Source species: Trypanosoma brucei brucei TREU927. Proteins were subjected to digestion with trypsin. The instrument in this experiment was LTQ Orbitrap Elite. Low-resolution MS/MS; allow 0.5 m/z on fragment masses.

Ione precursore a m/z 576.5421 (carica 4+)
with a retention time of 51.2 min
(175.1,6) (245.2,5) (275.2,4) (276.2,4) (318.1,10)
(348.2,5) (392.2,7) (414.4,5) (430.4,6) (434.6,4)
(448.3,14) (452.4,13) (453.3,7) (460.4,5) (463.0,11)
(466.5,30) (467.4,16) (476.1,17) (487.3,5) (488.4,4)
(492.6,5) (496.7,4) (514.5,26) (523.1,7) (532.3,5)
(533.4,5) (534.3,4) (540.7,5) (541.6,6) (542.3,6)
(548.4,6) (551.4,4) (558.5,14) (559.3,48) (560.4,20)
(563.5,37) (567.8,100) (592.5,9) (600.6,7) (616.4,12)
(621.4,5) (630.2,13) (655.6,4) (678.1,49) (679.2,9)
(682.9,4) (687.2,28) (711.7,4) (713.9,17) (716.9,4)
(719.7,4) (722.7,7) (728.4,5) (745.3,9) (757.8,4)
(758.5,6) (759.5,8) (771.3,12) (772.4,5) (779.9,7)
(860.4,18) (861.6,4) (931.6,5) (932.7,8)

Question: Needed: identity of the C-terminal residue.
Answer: Lysine, symbol K.

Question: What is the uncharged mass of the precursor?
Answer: That works out to 2302.139 Da: (m/z − 1.00728) × 4.

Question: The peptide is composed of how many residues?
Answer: It has 19 residues.

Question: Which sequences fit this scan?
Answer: {"HWYEEDANTLRPLAFEALK": "99%"}

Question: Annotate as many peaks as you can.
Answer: 460.4: y4; 687.2: y12^2; 563.5: y15^3; 487.3: b3; 616.4: b4; 745.3: b5; 860.4: b6; 466.5: b7^2; 630.2: y11^2 or b10^2; 678.1: y12-H2O^2 or y6

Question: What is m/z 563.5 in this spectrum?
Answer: The ion y15^3 accounts for m/z 563.5: the last 15 residues (EDANTLRPLAFEALK), charge 3+.